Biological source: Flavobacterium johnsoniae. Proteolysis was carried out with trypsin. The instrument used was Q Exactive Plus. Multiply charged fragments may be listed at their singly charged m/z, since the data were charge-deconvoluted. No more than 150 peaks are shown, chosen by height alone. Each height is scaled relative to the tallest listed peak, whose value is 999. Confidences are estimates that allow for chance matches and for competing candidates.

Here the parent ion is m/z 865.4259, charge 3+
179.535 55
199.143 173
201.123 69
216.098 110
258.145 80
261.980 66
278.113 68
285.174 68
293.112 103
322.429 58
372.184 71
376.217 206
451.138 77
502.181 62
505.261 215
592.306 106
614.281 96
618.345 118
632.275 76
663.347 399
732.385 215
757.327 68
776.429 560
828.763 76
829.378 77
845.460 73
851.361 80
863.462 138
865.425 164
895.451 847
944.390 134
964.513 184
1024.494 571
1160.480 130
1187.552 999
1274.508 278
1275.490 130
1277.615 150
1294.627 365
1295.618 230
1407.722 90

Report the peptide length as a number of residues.
The peptide is 23 residues long.

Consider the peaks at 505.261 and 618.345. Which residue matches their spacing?
Gap 113.084: leucine or isoleucine (L/I), residue mass 113.084.

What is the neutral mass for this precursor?
First m/z − 1.00728, then × 3: 2593.256 Da.

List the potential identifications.
KAGTAYAISTNTDIYEYNLETQK
Estimated probability: 99%
Other contenders: nothing close

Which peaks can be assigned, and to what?
376.22 is y(3), 505.26 is y(4), 618.35 is y(5), 732.39 is y(6), 895.45 is y(7), 1024.49 is y(8), 1187.55 is y(9), 592.31 is b(6), 663.35 is b(7), 776.43 is b(8), 863.46 is b(9), 964.51 is b(10), 1294.63 is b(13), 1407.72 is b(14), 258.15 is y(2)-NH3, 845.46 is b(9)-H2O, 1277.62 is b(13)-NH3, 865.43 is p+++, 201.12 is internal IS, 216.10 is internal TN, 278.11 is internal YN, 293.11 is internal YE

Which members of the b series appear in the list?
b6, b7, b8, b9, b10, b13 and b14.